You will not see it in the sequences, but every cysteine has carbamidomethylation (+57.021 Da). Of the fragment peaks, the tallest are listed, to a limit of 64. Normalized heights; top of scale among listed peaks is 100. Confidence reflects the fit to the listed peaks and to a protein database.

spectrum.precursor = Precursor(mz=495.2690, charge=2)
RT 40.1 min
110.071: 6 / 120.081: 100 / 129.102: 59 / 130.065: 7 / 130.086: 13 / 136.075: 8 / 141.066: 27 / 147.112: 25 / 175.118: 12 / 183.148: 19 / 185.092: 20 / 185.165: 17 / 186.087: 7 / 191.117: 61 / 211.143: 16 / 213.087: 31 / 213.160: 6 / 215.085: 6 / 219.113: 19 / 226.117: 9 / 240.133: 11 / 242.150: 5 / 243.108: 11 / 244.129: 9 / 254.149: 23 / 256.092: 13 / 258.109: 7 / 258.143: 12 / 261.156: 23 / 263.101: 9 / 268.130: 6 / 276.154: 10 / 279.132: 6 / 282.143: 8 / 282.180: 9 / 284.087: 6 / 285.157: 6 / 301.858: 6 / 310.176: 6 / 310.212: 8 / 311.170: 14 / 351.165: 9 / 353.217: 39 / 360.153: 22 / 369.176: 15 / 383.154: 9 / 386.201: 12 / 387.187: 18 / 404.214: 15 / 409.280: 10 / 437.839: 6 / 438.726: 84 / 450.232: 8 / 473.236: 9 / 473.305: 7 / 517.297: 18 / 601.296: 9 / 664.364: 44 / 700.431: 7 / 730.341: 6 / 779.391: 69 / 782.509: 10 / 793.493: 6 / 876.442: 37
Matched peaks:
m/z 147.11: y1 +K
m/z 276.15: y2 +E
m/z 404.21: y3 +Q
m/z 517.30: y4 +L
m/z 664.36: y5 +F
m/z 779.39: y6 +D
m/z 876.44: y7 +P
m/z 438.73: y7 2+
m/z 211.14: b2 +LP
m/z 473.24: b4 +DF
m/z 129.10: y1-H2O
m/z 130.09: y1-NH3
m/z 258.14: y2-H2O
m/z 386.20: y3-H2O
m/z 387.19: y3-NH3
m/z 183.15: a2
m/z 185.09: int(PD-CO)
m/z 213.09: int(PD)
m/z 242.15: int(LQ)
m/z 258.11: int(QE)
m/z 263.10: int(DF)
m/z 360.15: int(PDF)
m/z 601.30: int(PDFLQ)
m/z 730.34: int(PDFLQE)
m/z 120.08: F immonium
Best match: LPDFLQEK [very strong]
Modifications: none | Precursor error: +0.5 ppm | Share of listed intensity explained: 58% | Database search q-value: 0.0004 | Order not shown by the fragments: none

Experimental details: Peptides were generated by digestion with trypsin. Instrument: Q Exactive, HCD.